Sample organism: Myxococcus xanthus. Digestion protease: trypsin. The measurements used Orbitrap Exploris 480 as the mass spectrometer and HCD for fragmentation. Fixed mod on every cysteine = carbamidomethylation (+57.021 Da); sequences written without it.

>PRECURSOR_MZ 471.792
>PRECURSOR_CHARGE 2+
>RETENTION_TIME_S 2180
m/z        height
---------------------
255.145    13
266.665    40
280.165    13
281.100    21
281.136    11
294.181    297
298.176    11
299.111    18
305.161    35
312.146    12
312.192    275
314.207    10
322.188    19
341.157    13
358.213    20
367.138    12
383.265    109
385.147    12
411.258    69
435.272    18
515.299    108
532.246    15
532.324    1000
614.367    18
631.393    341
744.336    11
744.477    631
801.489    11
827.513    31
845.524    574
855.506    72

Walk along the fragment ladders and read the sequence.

The precursor sits at m/z 471.792 with charge 2+, so the neutral mass is 941.569 Da.

Reading the y ions from the C-terminus, with water plus a proton (19.018) as the start:
y2 322.188: +303.170 = a gap that may be F + R (this step gives no order)
y3 435.272: +113.084 = L/I
y4 532.324: +97.052 = P
y5 631.393: +99.069 = V
y6 744.477: +113.084 = L/I
y7 845.524: +101.047 = T
Whole peptide (MH+) minus the last y ion: 97.05 = P

b ions, from the N-terminus, starting at a proton (1.007):
b? 312.192: +311.185 = unidentified residues
b? 411.258: +99.066 = V

That gives PTLVPL<gap 303.170>; these steps do not settle the rest. Each L may be isoleucine.

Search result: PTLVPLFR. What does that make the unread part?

- FR: calculated 303.170, observed 303.170
Whole peptide: calculated 941.570 Da, measured 941.569.

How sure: 99%
What each peak is:
- 532.32: y4
- 744.48: y6
- 845.52: y7
- 631.39: y5
- 294.18: b3-H2O
- 312.19: b3
- 383.27: a4
- 515.30: y4-NH3
- 411.26: b4
- 266.67: y4++
- 305.16: y2-NH3
- 827.51: y7-H2O
- 358.21: internal-PLF
- 322.19: y2
- 435.27: y3
- 614.37: y5-NH3
- 314.21: internal-TLV